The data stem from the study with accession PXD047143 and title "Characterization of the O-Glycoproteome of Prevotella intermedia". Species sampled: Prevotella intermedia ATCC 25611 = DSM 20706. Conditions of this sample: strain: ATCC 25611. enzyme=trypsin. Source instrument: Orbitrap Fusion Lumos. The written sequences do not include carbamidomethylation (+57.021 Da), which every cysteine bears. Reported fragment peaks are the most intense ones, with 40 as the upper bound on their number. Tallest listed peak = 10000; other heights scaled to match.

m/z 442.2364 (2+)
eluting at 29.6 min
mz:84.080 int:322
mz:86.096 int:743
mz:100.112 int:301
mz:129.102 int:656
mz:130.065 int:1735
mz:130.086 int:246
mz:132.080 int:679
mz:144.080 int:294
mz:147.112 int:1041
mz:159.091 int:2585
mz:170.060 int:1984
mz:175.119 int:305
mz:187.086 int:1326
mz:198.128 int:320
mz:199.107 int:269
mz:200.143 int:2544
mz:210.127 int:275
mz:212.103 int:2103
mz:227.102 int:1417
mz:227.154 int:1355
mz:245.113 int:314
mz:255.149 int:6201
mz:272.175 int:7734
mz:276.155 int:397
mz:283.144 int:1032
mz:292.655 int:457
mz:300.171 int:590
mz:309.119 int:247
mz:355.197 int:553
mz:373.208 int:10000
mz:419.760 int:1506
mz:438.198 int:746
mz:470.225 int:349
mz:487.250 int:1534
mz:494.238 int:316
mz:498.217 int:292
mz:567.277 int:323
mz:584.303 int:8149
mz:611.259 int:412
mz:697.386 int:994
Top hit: WLPNPEK
Reliability: high, 99%
Calculated monoisotopic mass: 882.4600 Da
Precursor mass error: -1.9 ppm
Bond coverage: 6 of 6
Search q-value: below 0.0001
Order not shown by the fragments: none
Fragment assignments: 84.08 immonium K-NH3 | 86.10 immonium L/I | 129.10 y1-H2O | 130.09 y1-NH3 | 147.11 y1 | 159.09 immonium W | 199.11 internal PE-CO | 212.10 internal PN | 227.10 internal PE | 272.18 a2 | 276.16 y2 | 292.66 y5(2+) | 300.17 b2 | 355.20 y3-H2O | 373.21 y3 | 438.20 internal PNPE | 470.23 y4-NH3 | 487.25 y4 | 494.24 b4-NH3 | 567.28 y5-NH3 | 584.30 y5 | 697.39 y6